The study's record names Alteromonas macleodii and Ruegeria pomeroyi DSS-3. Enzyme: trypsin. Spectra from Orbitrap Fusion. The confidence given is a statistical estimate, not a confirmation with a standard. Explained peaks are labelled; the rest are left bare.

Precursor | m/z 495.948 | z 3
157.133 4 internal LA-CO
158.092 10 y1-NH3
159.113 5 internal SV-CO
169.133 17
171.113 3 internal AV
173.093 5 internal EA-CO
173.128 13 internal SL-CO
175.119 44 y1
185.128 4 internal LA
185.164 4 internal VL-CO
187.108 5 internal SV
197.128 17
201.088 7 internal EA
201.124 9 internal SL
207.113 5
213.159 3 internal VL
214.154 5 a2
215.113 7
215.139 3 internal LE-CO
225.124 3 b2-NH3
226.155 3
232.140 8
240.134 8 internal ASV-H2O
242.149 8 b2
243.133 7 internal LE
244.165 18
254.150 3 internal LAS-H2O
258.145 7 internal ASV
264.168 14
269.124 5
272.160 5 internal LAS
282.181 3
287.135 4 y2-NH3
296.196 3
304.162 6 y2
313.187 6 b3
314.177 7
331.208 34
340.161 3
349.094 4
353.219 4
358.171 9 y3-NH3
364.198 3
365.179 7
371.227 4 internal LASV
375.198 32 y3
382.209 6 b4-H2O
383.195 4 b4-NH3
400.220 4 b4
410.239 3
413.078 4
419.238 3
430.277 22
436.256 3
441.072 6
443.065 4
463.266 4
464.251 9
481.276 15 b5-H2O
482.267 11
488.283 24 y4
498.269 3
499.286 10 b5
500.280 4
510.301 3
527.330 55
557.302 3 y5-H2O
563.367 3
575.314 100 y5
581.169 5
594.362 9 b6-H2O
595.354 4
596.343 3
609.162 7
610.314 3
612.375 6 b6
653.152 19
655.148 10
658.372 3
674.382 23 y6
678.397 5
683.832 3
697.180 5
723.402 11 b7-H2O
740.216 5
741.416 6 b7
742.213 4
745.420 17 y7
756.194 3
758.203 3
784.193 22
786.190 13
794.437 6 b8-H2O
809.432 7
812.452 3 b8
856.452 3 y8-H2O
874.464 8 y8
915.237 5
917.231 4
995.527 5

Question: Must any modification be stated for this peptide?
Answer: No modification to report.

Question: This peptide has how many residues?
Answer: A total of 14 residues.

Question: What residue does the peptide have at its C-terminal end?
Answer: Arginine, i.e. R.

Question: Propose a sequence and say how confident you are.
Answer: {"QLASVLEAVSLAER": "almost certain"}